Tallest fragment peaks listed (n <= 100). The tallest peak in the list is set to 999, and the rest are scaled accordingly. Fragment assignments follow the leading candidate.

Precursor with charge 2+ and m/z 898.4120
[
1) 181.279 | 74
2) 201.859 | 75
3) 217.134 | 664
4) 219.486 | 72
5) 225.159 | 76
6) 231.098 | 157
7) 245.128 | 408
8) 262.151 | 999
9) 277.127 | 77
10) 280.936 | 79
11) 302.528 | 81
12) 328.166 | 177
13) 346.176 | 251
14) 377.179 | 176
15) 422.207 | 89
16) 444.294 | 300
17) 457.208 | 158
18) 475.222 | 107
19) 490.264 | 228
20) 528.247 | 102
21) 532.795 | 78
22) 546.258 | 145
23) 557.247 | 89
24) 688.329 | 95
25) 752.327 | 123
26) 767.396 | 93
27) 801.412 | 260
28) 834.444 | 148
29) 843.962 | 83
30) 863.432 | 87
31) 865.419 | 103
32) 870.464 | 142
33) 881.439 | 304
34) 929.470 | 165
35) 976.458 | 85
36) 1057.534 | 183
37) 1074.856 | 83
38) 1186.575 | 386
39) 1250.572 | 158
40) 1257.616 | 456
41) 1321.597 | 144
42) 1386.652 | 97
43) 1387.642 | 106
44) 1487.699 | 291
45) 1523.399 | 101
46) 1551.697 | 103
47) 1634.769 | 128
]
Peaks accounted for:
262.151: y2
377.179: y3
490.264: y4
752.327: y6
865.419: y7
1250.572: y10
1321.597: y11
1551.697: y13
245.128: b2
346.176: b3
475.222: b4
546.258: b5
688.329: y6-CH4SO
801.412: y7-CH4SO
929.470: y8-CH4SO
1057.534: y9-CH4SO
1186.575: y10-CH4SO
1257.616: y11-CH4SO
1386.652: y12-CH4SO
1487.699: y13-CH4SO
1634.769: y14-CH4SO
328.166: b3-H2O
457.208: b4-H2O
528.247: b5-H2O
217.134: a2
231.098: internal-TE
Call: PFTEAEQQIM[+15.9949]DIDSR
Confidence: 0.99
Lower-ranked matches: none close
Mods: oxidation on M10
Matched intensity: 73%
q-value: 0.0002
From protein: Citrate lyase, subunit1 (CT1089, Q8KDG1)
Protein positions: 232-246
Residues the ladder does not order: P1-F2, E6-Q8, M10-D11, S14-R15

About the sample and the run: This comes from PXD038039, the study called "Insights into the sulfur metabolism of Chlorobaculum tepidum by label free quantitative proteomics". The sample under study is from Chlorobaculum tepidum TLS. Experimental condition: material: whole cell lysate; time: 40 hours post incubation. The digestion used trypsin. Ion dissociation was performed by HCD.